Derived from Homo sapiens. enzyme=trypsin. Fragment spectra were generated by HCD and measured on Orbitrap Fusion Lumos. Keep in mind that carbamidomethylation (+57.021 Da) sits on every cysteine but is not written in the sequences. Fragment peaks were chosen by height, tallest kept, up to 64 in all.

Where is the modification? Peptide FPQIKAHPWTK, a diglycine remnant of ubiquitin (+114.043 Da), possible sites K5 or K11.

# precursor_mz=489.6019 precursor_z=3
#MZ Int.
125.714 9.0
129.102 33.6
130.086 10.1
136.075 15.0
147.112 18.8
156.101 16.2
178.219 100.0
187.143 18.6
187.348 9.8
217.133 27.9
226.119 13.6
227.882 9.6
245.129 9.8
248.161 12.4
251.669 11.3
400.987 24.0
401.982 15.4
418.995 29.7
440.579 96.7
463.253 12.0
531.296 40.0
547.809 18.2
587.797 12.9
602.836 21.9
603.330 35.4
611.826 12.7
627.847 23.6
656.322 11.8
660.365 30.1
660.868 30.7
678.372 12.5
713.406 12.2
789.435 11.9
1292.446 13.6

It is on K5, making the peptide FPQIK[+114.0429]AHPWTK. Judged by y(1) at 147.112, y(2) at 248.161 and y(4) at 531.296, the fit is to K5 and not to K11.

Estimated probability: 0.99
Annotated peaks:
ion	m/z
y(10)+++	440.58
y(4)	531.30
y(9)-NH3++	603.33
y(1)-H2O	129.10
y(10)++ iso1	660.87
y(10)++	660.37
a(2)	217.13
y(9)-H2O++	602.84
y(1)	147.11
y(8)++	547.81
y(2)	248.16
internal-PQIK[+114.0429]AH	789.44
y(1)-NH3	130.09
b(2)	245.13